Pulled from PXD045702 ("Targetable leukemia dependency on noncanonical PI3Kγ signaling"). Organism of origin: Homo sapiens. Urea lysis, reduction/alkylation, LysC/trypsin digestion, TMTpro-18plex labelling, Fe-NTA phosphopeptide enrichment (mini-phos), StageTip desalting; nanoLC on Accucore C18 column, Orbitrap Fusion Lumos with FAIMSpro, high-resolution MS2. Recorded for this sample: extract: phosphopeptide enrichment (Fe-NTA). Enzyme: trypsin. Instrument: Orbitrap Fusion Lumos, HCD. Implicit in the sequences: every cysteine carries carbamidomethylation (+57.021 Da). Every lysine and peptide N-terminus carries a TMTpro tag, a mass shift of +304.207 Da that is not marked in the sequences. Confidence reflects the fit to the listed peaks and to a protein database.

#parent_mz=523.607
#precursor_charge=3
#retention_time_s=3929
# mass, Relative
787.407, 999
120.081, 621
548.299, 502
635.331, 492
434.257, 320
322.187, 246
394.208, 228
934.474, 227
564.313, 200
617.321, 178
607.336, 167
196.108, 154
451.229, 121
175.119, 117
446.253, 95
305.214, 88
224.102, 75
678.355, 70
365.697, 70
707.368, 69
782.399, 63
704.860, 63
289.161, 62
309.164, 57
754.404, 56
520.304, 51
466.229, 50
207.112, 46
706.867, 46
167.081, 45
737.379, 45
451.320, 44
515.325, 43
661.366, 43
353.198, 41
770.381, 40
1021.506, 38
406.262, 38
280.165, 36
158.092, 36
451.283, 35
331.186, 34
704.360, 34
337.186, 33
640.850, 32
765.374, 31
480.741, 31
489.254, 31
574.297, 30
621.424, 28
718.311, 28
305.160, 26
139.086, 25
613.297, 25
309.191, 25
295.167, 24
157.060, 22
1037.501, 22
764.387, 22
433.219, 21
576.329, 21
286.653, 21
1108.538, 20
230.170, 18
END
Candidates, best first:
1. ENSFGS[-18.0106]PLEFR [probable]
PTMs: dehydration on S6
Calculated monoisotopic mass: 1567.7955 Da
Bond coverage: 10 of 10
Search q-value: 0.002
Taxon: Homo sapiens
Precursor neutral mass: 1567.799 Da
Assignments: 787.407 y7 | 120.081 F immonium | 548.299 b2 | 635.331 b3 | 434.257 b1 | 322.187 y2 | 394.208 y7²⁺ | 934.474 y8 | 564.313 y4 | 617.321 b3-H2O | 607.336 a3 | 451.229 y3 | 175.119 y1 | 305.214 cleaved tag | 224.102 internal-GS[-18.0106]P | 365.697 y6²⁺ | 782.399 b4 | 754.404 a4 | 520.304 a2 | 167.081 internal-S[-18.0106]P | 661.366 y5 | 770.381 y7-NH3 | 1021.506 y9 | 406.262 a1 | 280.165 internal-S[-18.0106]PL | 158.092 y1-NH3 | 331.186 y5²⁺ | 337.186 internal-GS[-18.0106]PL | 765.374 b4-NH3 | 305.160 y2-NH3 | 139.086 internal-S[-18.0106]P-CO | 764.387 b4-H2O | 433.219 y3-H2O